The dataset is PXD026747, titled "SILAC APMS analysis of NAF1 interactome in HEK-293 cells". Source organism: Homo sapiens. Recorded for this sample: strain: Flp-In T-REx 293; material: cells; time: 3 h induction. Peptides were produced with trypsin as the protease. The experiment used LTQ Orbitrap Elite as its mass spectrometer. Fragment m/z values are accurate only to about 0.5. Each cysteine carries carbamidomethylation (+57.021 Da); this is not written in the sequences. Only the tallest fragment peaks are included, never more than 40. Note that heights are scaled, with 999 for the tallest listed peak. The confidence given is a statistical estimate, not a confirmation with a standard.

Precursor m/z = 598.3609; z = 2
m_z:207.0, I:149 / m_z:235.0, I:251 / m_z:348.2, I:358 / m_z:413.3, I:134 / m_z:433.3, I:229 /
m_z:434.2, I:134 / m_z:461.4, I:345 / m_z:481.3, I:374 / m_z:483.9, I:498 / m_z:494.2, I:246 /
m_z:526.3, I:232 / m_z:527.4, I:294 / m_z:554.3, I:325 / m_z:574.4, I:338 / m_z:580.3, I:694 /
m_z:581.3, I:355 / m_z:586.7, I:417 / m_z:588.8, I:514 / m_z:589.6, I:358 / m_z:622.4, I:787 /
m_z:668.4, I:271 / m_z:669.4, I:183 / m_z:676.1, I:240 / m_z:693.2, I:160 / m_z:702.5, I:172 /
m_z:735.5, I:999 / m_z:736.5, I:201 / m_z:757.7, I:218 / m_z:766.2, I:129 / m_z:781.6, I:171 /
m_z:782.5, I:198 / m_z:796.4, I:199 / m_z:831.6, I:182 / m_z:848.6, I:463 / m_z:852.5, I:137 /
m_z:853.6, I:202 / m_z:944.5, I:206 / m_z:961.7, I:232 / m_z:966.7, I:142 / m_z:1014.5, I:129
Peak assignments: 494.2 y4 | 622.4 y5 +Q | 735.5 y6 +L | 848.6 y7 +L | 961.7 y8 +L | 481.3 y8++ | 235.0 b2 +YA | 348.2 b3 +L | 461.4 b4 +L | 574.4 b5 +L | 702.5 b6 +Q | 831.6 b7 +E | 944.5 b8 +L | 207.0 a2 | 433.3 a4 | 589.6 prec-H2O++ | 736.5 y6 isotope
Best candidate: YALLLQELAR[Label:13C(6)] [almost certain, 99%]
Modified residues: a heavy SILAC label on R10
Mass error: +0.4 ppm
Bonds covered: 7 of 9
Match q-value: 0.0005
Protein match: Puratrophin-1 (PLEKHG4, Q58EX7)
Residues: 870-879
Protein's organism: Homo sapiens
Measured neutral mass: 1194.707 Da
Order taken from the database: Y1-A2, A9-R10